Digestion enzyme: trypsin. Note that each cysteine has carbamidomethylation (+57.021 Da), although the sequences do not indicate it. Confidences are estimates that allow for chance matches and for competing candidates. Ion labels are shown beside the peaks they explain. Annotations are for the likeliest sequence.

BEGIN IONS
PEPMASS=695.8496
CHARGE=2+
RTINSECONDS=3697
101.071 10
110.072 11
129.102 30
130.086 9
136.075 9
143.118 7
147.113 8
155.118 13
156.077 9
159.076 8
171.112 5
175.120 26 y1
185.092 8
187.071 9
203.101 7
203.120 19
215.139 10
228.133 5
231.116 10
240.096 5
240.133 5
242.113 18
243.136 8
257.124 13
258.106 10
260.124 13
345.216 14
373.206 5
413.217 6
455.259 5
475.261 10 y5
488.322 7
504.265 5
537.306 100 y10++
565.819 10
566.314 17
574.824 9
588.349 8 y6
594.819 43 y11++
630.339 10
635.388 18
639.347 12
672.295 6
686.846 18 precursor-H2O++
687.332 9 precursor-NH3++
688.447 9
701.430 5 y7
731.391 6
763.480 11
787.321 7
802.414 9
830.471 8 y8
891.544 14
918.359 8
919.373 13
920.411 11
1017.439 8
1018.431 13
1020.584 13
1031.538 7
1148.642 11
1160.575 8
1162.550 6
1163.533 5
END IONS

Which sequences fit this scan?
1. SDDSRELIAAASR: 99%